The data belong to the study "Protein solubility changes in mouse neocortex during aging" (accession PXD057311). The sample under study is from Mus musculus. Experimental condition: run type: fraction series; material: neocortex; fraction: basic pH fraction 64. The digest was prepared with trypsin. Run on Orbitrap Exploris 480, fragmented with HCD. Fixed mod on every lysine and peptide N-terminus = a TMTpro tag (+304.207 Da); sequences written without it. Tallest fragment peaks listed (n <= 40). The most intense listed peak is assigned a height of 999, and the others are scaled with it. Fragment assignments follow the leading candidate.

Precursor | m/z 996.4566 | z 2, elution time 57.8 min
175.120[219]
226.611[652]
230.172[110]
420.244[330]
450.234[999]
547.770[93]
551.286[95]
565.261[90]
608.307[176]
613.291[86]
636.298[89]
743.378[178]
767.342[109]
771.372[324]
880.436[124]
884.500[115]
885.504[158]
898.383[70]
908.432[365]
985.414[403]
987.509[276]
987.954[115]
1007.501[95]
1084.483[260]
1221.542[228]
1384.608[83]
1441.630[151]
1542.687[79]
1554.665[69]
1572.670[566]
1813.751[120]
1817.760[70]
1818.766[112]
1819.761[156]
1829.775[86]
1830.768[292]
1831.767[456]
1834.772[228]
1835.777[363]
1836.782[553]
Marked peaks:
mz,ion
175.120,y1
450.234,y4
565.261,y5
636.298,y6
767.342,y7
898.383,y8
985.414,y9
1084.483,y10
1221.542,y11
1384.608,y12
1441.630,y13
1572.670,y14
420.244,b1
551.286,b2
608.307,b3
771.372,b4
908.432,b5
1007.501,b6
547.770,b7^2
613.291,b8^2
1542.687,b11
1554.665,y14-H2O
743.378,a4
880.436,a5
Likeliest peptide: DMGYHVSMMADSTSR (0.99)
Chemical formula: C75[13C]7H131N21[15N]2O28S3
Calculated mass: 1990.8872 Da
Error: +5.8 ppm
Bonds covered: 12 of 14
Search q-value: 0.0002
Protein match: V-type proton ATPase catalytic subunit A (Atp6v1a, P50516)
Observed mass: 1990.899 Da
Order taken from the database: S12-S14